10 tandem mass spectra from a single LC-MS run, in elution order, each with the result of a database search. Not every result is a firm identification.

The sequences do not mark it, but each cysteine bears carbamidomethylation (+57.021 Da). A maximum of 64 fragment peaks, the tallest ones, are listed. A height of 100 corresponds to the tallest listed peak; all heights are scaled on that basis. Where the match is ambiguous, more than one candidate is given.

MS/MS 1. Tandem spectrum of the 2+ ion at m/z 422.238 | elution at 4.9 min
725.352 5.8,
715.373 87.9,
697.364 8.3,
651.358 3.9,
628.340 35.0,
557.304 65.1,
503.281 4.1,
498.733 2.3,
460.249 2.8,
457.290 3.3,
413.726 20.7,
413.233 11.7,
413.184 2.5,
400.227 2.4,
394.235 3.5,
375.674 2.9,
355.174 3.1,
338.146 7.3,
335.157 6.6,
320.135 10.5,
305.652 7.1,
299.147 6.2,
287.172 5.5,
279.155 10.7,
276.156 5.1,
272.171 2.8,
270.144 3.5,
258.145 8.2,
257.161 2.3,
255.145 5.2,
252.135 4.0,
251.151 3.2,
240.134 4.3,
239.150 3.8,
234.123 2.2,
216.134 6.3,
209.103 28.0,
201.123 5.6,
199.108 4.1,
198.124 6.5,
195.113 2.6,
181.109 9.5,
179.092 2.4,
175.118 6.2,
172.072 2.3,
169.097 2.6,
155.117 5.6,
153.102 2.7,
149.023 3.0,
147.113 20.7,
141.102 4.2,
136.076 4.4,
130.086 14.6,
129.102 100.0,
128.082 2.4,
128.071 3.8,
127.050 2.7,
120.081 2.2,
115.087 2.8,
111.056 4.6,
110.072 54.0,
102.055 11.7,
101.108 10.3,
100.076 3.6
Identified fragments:
* 715.373 = y7
* 557.304 = y5
* 628.340 = y6
* 413.726 = precursor-NH3²⁺
* 413.233 = precursor-H2O²⁺
* 279.155 = y5²⁺
* 101.108 = a1
* 697.364 = y7-H2O
* 198.124 = b2-H2O
* 216.134 = b2
* 175.118 = y1
* 287.172 = b3
* 255.145 = y2-NH3
* 141.102 = internal-AP-CO
* 199.108 = b2-NH3
* 270.144 = b3-NH3
* 460.249 = y4
* 272.171 = y2
* 169.097 = internal-AP
Best match: KSAPSTPR
Certainty: confident

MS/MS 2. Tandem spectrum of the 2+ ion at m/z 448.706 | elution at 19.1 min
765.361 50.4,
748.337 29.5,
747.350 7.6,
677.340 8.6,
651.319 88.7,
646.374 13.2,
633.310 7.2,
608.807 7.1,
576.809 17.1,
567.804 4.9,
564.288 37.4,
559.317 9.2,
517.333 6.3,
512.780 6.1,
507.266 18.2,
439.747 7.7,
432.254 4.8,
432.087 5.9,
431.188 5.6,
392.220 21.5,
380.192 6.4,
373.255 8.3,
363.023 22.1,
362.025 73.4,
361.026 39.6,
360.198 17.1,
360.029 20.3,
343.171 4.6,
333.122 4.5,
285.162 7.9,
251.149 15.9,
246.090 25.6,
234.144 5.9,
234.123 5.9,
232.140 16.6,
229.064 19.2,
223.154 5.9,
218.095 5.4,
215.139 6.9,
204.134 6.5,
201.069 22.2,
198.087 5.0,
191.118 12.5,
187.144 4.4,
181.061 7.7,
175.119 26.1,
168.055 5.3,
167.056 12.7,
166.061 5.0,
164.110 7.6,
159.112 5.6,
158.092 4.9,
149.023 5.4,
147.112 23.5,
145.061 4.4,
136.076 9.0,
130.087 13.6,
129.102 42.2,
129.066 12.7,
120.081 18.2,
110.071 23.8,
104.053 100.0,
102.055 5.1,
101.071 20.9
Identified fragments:
* 104.053 = imm. M
* 651.319 = y6
* 765.361 = y7
* 564.288 = y5
* 748.337 = y7-NH3
* 175.119 = y1
* 246.090 = b2
* 101.071 = imm. Q
* 229.064 = b2-NH3
* 507.266 = y4
* 120.081 = imm. F
* 360.198 = y3
* 232.140 = y2
* 747.350 = y7-H2O
* 633.310 = y6-H2O
* 218.095 = a2
* 158.092 = y1-NH3
* 343.171 = y3-NH3
* 333.122 = b3
* 145.061 = internal-SG
Best match: MNSGFQGR
Certainty: confident

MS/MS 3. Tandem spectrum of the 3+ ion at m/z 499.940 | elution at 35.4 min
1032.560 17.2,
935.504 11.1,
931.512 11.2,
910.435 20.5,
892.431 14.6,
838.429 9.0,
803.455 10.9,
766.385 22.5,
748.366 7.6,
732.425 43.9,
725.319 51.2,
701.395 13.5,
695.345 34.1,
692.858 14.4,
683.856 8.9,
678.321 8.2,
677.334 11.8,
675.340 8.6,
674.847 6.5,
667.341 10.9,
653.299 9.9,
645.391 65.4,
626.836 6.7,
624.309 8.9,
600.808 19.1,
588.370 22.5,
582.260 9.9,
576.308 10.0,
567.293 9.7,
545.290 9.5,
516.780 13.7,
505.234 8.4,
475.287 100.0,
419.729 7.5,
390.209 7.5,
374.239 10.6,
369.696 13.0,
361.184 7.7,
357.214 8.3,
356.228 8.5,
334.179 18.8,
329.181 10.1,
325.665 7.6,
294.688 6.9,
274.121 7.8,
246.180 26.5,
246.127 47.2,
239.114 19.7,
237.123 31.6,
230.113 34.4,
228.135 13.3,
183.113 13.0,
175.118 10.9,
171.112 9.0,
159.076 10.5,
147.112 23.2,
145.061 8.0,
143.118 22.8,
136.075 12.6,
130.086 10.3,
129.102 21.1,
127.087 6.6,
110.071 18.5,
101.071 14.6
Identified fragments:
* 475.287 = y4
* 645.391 = y6
* 732.425 = y7
* 230.113 = internal-TQ
* 695.345 = b7
* 246.180 = y2
* 147.112 = y1
* 143.118 = internal-GI-CO
* 588.370 = y5
* 766.385 = b8
* 129.102 = y1-H2O
* 910.435 = b10
* 239.114 = internal-TH
* 110.071 = imm. H
* 1032.560 = y11
* 101.071 = imm. Q
* 892.431 = b10-H2O
* 692.858 = y14²⁺
* 516.780 = y11²⁺
* 228.135 = b2
* 677.334 = b7-H2O
* 931.512 = y10
* 667.341 = b14-H2O²⁺
* 803.455 = y8
* 374.239 = y3
* 159.076 = internal-TG
* 130.086 = y1-NH3
* 329.181 = b3
* 576.308 = y12-H2O²⁺
* 567.293 = b5
* 171.112 = internal-GI
* 683.856 = y14-H2O²⁺
* 624.309 = b6
* 356.228 = y3-H2O
* 357.214 = y3-NH3
* 678.321 = b7-NH3
* 145.061 = internal-SG
* 748.366 = b8-H2O
* 294.688 = y5²⁺
* 626.836 = y13-H2O²⁺
Best match: LNTHTGAASGITQVK
Certainty: confident

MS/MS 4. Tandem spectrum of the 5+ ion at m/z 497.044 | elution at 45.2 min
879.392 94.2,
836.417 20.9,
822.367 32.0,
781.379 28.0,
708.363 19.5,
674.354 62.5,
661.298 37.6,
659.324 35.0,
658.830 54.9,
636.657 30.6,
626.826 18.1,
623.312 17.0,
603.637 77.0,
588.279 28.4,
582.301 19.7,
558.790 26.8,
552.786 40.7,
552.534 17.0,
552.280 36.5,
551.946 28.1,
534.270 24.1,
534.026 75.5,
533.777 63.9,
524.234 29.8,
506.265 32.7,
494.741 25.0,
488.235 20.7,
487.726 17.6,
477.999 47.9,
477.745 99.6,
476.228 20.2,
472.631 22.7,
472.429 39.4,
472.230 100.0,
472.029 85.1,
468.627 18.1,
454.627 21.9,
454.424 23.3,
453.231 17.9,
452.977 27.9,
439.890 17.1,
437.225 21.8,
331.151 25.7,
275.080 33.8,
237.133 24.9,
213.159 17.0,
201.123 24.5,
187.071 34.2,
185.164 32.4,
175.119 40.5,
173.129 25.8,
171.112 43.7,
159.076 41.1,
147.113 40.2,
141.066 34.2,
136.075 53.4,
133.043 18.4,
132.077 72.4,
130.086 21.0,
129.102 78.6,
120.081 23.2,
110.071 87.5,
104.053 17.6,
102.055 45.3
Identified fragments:
* 110.071 = imm. H
* 129.102 = y1-H2O
* 603.637 = y15³⁺
* 674.354 = y17³⁺
* 658.830 = y11²⁺
* 102.055 = imm. E
* 147.113 = y1
* 661.298 = y5
* 275.080 = b2
* 636.657 = y16³⁺
* 524.234 = y4
* 558.790 = y9²⁺
* 331.151 = y5²⁺
* 494.741 = y8²⁺
* 437.225 = y7²⁺
* 130.086 = y1-NH3
* 836.417 = y14²⁺
* 708.363 = y12²⁺
* 133.043 = imm. C(cam)
* 626.826 = y11-CH4SO²⁺
* 104.053 = imm. M
* 623.312 = y10²⁺
Best match: NCGEIVHQQVAEKDVLHEM[Oxidation]TK
Certainty: confident

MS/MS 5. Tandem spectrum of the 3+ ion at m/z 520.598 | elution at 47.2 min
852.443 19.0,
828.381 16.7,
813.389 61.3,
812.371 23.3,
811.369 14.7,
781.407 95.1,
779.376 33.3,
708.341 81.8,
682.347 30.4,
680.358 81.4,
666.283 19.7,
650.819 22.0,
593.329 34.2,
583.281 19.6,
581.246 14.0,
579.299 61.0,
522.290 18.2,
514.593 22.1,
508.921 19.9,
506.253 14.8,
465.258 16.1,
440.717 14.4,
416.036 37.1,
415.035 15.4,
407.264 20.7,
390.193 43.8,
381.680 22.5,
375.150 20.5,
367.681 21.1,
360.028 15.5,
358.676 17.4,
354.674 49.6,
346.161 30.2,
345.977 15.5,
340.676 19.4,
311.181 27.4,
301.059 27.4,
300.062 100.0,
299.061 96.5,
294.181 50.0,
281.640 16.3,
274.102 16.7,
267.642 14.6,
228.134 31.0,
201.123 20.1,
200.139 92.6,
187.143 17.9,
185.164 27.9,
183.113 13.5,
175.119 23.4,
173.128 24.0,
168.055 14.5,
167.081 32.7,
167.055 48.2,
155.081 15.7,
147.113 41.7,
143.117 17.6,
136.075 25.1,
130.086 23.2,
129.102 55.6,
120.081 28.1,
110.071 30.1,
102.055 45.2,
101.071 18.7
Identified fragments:
* 781.407 = y7
* 708.341 = b7
* 680.358 = y6
* 579.299 = b6
* 129.102 = y1-H2O
* 294.181 = y2
* 354.674 = b7²⁺
* 102.055 = imm. E
* 390.193 = b8²⁺
* 147.113 = y1
* 593.329 = y5
* 779.376 = b8
* 346.161 = b7-NH3²⁺
* 120.081 = imm. F
* 311.181 = b3
* 130.086 = y1-NH3
* 381.680 = b8-NH3²⁺
* 514.593 = precursor-H2O³⁺
* 407.264 = y3
* 375.150 = internal-TSAD
* 852.443 = y8
* 522.290 = y4
* 274.102 = internal-SAD
* 281.640 = b6-NH3²⁺
* 465.258 = b5
* 155.081 = b2
* 440.717 = b9²⁺
Best match: GPRPGNEATSADIFK
Certainty: confident

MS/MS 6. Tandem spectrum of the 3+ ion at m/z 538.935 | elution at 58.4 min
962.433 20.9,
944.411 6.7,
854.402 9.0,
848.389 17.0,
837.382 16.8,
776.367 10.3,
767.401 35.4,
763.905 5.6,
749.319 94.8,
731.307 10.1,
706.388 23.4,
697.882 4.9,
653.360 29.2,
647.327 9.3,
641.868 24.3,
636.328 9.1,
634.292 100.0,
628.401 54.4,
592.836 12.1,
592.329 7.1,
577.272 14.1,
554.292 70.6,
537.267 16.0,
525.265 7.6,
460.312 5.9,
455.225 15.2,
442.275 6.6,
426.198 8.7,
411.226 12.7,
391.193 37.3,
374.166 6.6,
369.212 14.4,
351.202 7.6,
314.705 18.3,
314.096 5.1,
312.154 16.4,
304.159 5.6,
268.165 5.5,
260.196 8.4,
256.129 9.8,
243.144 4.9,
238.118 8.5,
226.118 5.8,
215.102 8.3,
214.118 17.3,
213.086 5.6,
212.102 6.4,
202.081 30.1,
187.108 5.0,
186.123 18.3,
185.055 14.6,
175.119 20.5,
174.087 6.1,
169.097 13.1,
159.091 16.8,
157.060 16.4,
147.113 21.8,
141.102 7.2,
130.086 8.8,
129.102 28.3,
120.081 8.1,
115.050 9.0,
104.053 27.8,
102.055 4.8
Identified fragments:
* 634.292 = y5
* 749.319 = y6
* 554.292 = b5
* 391.193 = y3
* 767.401 = b7
* 653.360 = b6
* 962.433 = y8
* 175.119 = y1
* 186.123 = internal-VN-CO
* 214.118 = internal-VN
* 848.389 = y7
* 159.091 = imm. W
* 312.154 = internal-PDV
* 537.267 = b5-NH3
* 455.225 = b4
* 577.272 = y4
* 411.226 = internal-PDVV
* 731.307 = y6-H2O
* 636.328 = b6-NH3
* 426.198 = internal-NPDV
* 215.102 = internal-DV
* 525.265 = internal-PDVVN
* 944.411 = y8-H2O
* 374.166 = y3-NH3
* 212.102 = internal-NP
* 226.118 = b2-NH3
* 213.086 = internal-PD
* 304.159 = y2
* 187.108 = internal-DV-CO
* 243.144 = b2
* 102.055 = imm. E
Best match: KNPDVVNVDGWSER
Certainty: confident

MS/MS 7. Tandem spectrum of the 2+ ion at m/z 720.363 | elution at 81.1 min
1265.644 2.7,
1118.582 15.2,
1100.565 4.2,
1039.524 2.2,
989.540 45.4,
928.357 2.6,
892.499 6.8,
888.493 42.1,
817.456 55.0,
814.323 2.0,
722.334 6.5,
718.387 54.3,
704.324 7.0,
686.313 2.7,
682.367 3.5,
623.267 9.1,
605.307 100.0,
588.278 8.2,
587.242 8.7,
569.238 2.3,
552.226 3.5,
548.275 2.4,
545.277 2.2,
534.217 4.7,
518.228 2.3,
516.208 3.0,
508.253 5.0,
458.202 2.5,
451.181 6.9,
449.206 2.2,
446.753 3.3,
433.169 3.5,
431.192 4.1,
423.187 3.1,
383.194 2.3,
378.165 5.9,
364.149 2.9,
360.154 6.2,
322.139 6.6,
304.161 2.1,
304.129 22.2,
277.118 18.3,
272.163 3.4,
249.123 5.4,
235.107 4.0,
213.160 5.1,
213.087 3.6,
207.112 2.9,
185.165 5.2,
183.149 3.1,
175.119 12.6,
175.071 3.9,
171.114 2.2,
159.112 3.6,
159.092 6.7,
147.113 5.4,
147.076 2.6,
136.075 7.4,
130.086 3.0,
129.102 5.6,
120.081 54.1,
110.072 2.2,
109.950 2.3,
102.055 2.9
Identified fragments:
* 605.307 = y5
* 817.456 = y7
* 718.387 = y6
* 120.081 = imm. F
* 989.540 = y9
* 888.493 = y8
* 304.129 = b3-H2O
* 277.118 = internal-FE
* 1118.582 = y10
* 175.119 = y1
* 623.267 = b6
* 588.278 = y5-NH3
* 704.324 = b7-H2O
* 451.181 = b4
* 322.139 = b3
* 722.334 = b7
* 360.154 = internal-FET-H2O
* 378.165 = internal-FET
* 249.123 = internal-FE-CO
* 185.165 = internal-VI-CO
* 213.160 = internal-VI
* 508.253 = y4
* 534.217 = b5-H2O
* 1100.565 = y10-H2O
* 431.192 = internal-PGFE
* 235.107 = internal-SF
* 175.071 = b2
* 433.169 = b4-H2O
* 552.226 = b5
* 272.163 = internal-TAV
* 423.187 = a4
* 102.055 = imm. E
* 364.149 = internal-SFE
* 207.112 = internal-SF-CO
* 1265.644 = y11
* 147.076 = a2
* 449.206 = internal-FETA
* 171.114 = internal-AV
* 304.161 = y2
Best match: SSFETAVIPGFER
Certainty: confident

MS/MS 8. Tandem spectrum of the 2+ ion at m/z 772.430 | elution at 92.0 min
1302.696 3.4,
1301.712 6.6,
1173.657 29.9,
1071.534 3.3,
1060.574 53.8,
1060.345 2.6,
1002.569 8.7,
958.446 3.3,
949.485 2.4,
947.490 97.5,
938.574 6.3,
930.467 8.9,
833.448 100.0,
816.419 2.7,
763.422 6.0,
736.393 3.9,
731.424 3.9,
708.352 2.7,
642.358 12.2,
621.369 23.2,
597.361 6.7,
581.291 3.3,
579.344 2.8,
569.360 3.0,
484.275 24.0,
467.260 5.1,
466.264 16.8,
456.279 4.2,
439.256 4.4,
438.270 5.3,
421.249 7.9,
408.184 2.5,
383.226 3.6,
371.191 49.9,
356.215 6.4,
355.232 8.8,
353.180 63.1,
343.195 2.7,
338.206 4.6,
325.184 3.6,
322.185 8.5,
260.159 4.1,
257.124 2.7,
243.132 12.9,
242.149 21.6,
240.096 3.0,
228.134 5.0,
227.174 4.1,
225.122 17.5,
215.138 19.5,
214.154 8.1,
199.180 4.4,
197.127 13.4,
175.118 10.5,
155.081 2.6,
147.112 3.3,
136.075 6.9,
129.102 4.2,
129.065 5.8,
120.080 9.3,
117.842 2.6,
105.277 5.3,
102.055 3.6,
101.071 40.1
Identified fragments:
* 833.448 = y7
* 947.490 = y8
* 353.180 = b3-H2O
* 1060.574 = y9
* 371.191 = b3
* 101.071 = imm. Q
* 1173.657 = y10
* 484.275 = b4
* 621.369 = y5
* 242.149 = internal-LQ
* 215.138 = a2
* 225.122 = b2-H2O
* 466.264 = b4-H2O
* 243.132 = b2
* 642.358 = y11-H2O²⁺
* 175.118 = y1
* 120.080 = imm. F
* 930.467 = y8-NH3
* 355.232 = internal-LQL
* 322.185 = y2
* 214.154 = internal-LQ-CO
* 597.361 = b5
* 1301.712 = y11
* 763.422 = precursor-H2O²⁺
* 438.270 = internal-LLNP
* 228.134 = internal-LN
* 199.180 = internal-LL-CO
* 456.279 = a4
* 227.174 = internal-LL
* 736.393 = y6
* 325.184 = internal-LNP
* 102.055 = a1
* 569.360 = a5
* 579.344 = b5-H2O
* 816.419 = y7-NH3
* 343.195 = a3
Best match: ELQLLNPDSLVFR
Certainty: confident

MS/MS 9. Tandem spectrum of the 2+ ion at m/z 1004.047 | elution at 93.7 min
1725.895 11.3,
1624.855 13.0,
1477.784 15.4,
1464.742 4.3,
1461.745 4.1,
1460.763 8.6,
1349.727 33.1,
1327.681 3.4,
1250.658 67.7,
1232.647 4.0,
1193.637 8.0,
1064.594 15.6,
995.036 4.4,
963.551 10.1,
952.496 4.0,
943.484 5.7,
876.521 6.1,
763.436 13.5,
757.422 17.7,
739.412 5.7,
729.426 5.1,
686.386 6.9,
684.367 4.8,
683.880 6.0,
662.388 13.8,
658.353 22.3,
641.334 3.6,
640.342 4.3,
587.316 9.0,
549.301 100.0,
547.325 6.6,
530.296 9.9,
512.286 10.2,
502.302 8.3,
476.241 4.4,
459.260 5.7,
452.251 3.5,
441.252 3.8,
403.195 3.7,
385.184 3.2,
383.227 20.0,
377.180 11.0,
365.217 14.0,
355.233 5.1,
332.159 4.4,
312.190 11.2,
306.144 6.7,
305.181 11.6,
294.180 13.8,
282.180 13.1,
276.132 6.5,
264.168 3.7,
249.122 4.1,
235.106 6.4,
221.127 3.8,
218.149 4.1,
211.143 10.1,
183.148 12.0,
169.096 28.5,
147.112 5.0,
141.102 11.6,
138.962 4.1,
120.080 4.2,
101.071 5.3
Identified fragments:
* 549.301 = y5
* 1250.658 = y12
* 1349.727 = y13
* 169.096 = b2
* 658.353 = b6
* 383.227 = b4
* 757.422 = b7
* 1064.594 = y10
* 1477.784 = y14
* 365.217 = b4-H2O
* 662.388 = y6
* 294.180 = internal-PIT-H2O
* 763.436 = y7
* 282.180 = b3
* 1624.855 = y15
* 183.148 = internal-PI-CO
* 141.102 = a2
* 305.181 = y3
* 1725.895 = y16
* 312.190 = internal-PIT
* 377.180 = internal-TFQ
* 512.286 = b5-H2O
* 963.551 = y9
* 211.143 = internal-PI
* 530.296 = b5
* 587.316 = internal-PITFQ
* 1460.763 = y14-NH3
* 502.302 = a5
* 1193.637 = y11
* 686.386 = internal-PITFQV
* 306.144 = internal-FSA
* 276.132 = internal-FQ
* 235.106 = internal-FS
* 876.521 = y8
* 943.484 = b9
* 459.260 = internal-PITF
* 101.071 = imm. Q
* 355.233 = a4
* 729.426 = a7
* 147.112 = y1
* 332.159 = internal-PFS
* 995.036 = precursor-H2O²⁺
* 640.342 = b6-H2O
* 120.080 = imm. F
* 249.122 = internal-TF
* 218.149 = y2
* 1232.647 = y12-H2O
* 221.127 = internal-TF-CO
* 264.168 = b3-H2O
* 403.195 = internal-PFSA
* 452.251 = y4
* 1327.681 = b13-H2O
Best match: APITFQVGETSLTLPFSAK
Certainty: confident

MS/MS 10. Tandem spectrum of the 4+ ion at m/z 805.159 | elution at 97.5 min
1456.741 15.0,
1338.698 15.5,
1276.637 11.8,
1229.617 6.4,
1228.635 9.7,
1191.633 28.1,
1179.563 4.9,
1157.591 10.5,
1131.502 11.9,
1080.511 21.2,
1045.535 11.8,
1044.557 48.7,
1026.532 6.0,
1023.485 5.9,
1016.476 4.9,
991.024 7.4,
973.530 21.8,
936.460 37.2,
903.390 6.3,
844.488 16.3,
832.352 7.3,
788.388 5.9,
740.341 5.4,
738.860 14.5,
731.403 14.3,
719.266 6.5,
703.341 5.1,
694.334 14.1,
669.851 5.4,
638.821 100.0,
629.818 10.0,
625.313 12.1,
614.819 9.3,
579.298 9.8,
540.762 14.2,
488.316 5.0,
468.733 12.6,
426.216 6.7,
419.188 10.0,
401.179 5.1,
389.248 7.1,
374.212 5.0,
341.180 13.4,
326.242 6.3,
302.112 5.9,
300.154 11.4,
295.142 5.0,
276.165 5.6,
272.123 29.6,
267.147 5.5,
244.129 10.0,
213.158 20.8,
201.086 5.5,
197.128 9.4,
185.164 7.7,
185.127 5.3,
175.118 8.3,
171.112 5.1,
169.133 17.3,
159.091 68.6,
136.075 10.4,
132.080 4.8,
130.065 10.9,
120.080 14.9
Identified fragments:
* 638.821 = y14²⁺
* 159.091 = imm. W
* 936.460 = y10
* 272.123 = internal-VDG
* 1080.511 = y12
* 213.158 = b2
* 169.133 = internal-PV-CO
* 1456.741 = b13
* 738.860 = y16²⁺
* 540.762 = y12²⁺
* 694.334 = y15-H2O²⁺
* 341.180 = internal-PVGS
* 468.733 = y10²⁺
* 625.313 = y7
* 1276.637 = y14
* 300.154 = internal-ALD
* 1157.591 = b10
* 629.818 = y14-H2O²⁺
* 244.129 = internal-VGS
* 1228.635 = b11
* 197.128 = internal-PV
* 175.118 = y1
* 185.164 = a2
* 426.216 = y14³⁺
* 719.266 = internal-PMM[Oxidation]DDI
* 326.242 = b3
* 302.112 = internal-DW
* 788.388 = y17²⁺
* 1023.485 = y11
* 201.086 = internal-AE
* 740.341 = y8
* 185.127 = internal-LA
* 171.112 = internal-VA
* 401.179 = internal-DWV
* 703.341 = y15²⁺
* 374.212 = y4
Best match: VLLPMM[Oxidation]DDILALDWVAEPVGSPVDGGHGAAR
Certainty: tentative
Other contenders: VLLPM[Oxidation]MDDILALDWVAEPVGSPVDGGHGAAR [tentative]

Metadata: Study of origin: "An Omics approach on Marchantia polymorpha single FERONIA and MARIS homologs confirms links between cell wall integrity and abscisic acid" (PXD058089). Organism: Marchantia polymorpha. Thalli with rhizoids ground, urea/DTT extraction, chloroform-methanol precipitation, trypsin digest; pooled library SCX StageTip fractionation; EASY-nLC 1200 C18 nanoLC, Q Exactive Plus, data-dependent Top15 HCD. Conditions of this sample: run type: fraction series; material: thallus with rhizoids; pooled conditions: Tak-1, Tak-2, Mpfer-1, Mpmri-1; extract: strong cation exchange fractionation; fraction: SCX fraction 8. Proteolysis was carried out with trypsin. Acquired on Q Exactive Plus with HCD.